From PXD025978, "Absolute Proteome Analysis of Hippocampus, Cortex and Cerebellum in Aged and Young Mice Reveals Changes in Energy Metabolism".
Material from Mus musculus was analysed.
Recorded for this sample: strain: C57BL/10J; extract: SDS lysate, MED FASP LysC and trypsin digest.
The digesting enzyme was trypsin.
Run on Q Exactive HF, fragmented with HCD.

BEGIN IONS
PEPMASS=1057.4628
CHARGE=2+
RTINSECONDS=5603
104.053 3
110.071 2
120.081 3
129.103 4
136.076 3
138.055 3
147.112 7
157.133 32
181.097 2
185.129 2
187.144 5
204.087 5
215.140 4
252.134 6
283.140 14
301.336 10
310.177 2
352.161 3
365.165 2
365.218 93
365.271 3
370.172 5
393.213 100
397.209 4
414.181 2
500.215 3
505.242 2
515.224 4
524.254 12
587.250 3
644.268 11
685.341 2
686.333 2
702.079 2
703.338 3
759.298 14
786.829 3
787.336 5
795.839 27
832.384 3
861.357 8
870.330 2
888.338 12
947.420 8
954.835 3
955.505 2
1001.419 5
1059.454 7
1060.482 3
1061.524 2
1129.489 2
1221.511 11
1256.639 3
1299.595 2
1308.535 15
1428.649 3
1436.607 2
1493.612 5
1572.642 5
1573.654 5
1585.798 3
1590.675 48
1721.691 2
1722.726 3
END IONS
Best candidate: [Gln->pyro-Glu]-QPAIMPGQSYGLEDGSCSYK
Conf.: almost certain
Precursor mass error: -1.0 ppm
Explained intensity: 83%
Protein match: Heterogeneous nuclear ribonucleoprotein L (Hnrnpl, Q8R081)
Protein positions: 453-472
Protein's organism: Mus musculus
Measured neutral mass: 2112.911 Da
Marked peaks: 104.053 = M immonium; 129.103 = y1-H2O; 136.076 = Y immonium; 147.112 = y1; 157.133 = internal AI-CO; 181.097 = a2; 185.129 = internal AI; 252.134 = a3; 283.140 = internal PGQ; 310.177 = y2; 365.218 = a4; 370.172 = internal PGQS; 393.213 = b4; 397.209 = y3; 414.181 = internal MPGQ; 500.215 = y4; 524.254 = b5; 587.250 = y5; 644.268 = y6; 759.298 = y7; 786.829 = y15-H2O 2+; 787.336 = y15-NH3 2+; 795.839 = y15 2+; 861.357 = y16 2+; 870.330 = y8-H2O; 888.338 = y8; 1001.419 = y9; 1221.511 = y11; 1308.535 = y12; 1436.607 = y13; 1493.612 = y14; 1572.642 = y15-H2O; 1573.654 = y15-NH3; 1590.675 = y15; 1721.691 = y16